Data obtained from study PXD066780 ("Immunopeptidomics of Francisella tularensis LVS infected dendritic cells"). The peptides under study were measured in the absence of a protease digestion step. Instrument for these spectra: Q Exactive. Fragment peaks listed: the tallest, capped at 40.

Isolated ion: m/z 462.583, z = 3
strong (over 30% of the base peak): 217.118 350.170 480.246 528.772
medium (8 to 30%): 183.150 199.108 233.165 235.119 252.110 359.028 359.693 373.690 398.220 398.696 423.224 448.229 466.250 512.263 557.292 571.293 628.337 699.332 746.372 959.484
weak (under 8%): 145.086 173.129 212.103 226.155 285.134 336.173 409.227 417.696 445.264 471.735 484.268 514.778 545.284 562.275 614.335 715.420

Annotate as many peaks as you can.
217.118,y2
480.246,b8 2+
528.772,b9 2+
373.690,b6 2+
423.224,b7 2+
233.165,a2
512.263,b4
959.484,b8
448.229,internal NPHV
746.372,b6
398.220,b3
252.110,internal HN
199.108,y2-H2O
235.119,internal PH
471.735,b8-NH3 2+
545.284,internal PHVNP
212.103,internal NP
484.268,a4
285.134,internal FH

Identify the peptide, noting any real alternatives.
LFHNPHVNPLPT (confidence 99%)